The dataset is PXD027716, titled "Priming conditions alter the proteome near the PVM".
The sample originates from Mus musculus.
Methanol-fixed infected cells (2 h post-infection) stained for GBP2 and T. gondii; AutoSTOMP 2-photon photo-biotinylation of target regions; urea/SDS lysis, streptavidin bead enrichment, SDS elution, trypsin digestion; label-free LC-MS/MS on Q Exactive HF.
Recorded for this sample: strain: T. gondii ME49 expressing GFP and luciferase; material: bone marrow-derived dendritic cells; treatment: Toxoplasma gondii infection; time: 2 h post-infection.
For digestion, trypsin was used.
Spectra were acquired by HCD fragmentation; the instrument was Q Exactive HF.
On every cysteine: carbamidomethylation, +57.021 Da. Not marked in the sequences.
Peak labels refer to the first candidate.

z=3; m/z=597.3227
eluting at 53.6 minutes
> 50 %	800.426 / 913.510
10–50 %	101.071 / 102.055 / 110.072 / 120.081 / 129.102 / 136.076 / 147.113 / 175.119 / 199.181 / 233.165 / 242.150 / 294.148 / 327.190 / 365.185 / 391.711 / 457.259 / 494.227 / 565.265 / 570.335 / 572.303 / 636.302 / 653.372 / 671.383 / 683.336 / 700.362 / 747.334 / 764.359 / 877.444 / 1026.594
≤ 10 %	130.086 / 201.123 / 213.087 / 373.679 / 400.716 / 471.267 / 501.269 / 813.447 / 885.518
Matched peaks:
101.071	Q immonium
102.055	E immonium
120.081	b2-NH3++
129.102	y1-H2O
130.086	y1-NH3
147.113	y1
201.123	int VT
242.150	int IQ
294.148	y2
327.190	b7-H2O++
365.185	y3
373.679	y7-H2O++
391.711	b8-H2O++
400.716	b8++
457.259	b9++
471.267	b5
494.227	y4
501.269	y5-CH4SO
565.265	y5
570.335	b6
572.303	y6-CH4SO
636.302	y6
653.372	b7-H2O
671.383	b7
700.362	y7-CH4SO
747.334	y7-NH3
764.359	y7
800.426	b8
813.447	y8-CH4SO
877.444	y8
885.518	a9
913.510	b9
1026.594	b10
Proposed peptide: RVAGSVTELIQAAEAM[Oxidation]K, very high
Modified residues: oxidation on M16
Formula: C75H132N22O26S
Theoretical neutral mass: 1788.9404 Da
Precursor mass error: +3.3 ppm
Intensity explained: 87%
Bond coverage: 12 of 16
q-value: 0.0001
Order not fixed by the main ion series: R1-S5